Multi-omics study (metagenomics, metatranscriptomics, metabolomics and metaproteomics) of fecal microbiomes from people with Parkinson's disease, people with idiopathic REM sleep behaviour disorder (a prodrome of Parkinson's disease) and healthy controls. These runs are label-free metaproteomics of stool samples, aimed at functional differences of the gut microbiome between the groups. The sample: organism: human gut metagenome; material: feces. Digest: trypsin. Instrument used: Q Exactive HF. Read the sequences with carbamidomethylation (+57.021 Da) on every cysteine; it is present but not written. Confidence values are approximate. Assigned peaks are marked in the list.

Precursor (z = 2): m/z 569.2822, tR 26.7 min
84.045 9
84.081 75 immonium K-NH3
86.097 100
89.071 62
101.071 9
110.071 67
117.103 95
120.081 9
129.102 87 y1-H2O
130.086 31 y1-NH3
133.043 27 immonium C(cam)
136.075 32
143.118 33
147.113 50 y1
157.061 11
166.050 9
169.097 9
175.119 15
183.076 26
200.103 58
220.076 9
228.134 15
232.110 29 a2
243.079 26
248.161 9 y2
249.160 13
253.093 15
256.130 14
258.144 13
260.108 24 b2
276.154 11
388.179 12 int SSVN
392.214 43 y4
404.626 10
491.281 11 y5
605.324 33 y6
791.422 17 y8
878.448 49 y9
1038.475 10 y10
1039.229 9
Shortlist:
#1 VCSSVNVGSTK, 0.99
Modifications: only the fixed ones; Calculated monoisotopic mass: 1136.5496 Da; Precursor mass error: +0.2 ppm; Intensity explained: 43%; Cleavages seen: 8 of 10